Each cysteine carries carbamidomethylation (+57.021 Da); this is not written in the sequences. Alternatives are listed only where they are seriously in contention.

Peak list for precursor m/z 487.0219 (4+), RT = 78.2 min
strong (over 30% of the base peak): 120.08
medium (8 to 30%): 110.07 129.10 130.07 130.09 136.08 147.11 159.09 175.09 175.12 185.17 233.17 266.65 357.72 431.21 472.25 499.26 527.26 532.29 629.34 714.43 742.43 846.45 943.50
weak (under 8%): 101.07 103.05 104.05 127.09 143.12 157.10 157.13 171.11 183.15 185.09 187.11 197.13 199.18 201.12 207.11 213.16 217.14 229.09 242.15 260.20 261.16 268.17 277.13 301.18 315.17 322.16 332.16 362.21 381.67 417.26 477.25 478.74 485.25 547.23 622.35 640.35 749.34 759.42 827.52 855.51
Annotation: 147.11 is y1 | 362.21 is y3 | 499.26 is y4 | 759.42 is y6 | 846.45 is y7 | 943.50 is y8 | 472.25 is y8²⁺ | 261.16 is b2 | 417.26 is b3 | 532.29 is b4 | 266.65 is b4²⁺ | 629.34 is b5 | 315.17 is b5²⁺ | 742.43 is b6 | 855.51 is b7 | 129.10 is y1-H2O | 130.09 is y1-NH3 | 233.17 is a2 | 714.43 is a6 | 827.52 is a7 | 157.10 is internal-PS-CO | 185.09 is internal-PS | 332.16 is internal-FPS | 485.25 is internal-SFIH | 101.07 is Imm-Q | 110.07 is Imm-H | 120.08 is Imm-F
Leading candidate: FIRDPILFPSFIHSQK
Est. probability: 99%
Next best: nothing close
Chemical formula: C94H141N23O22
Bonds covered: 12 of 15
Protein's organism: Homo sapiens
Precursor neutral mass: 1944.058 Da
Order not fixed by the main ion series: F1-I2, F11-I12, S14-Q15

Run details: The biological source of the sample is Homo sapiens. Experimental condition: material: liver tissue; method: LC-MS/MS, Q Exactive HF. Fragmentation used: HCD.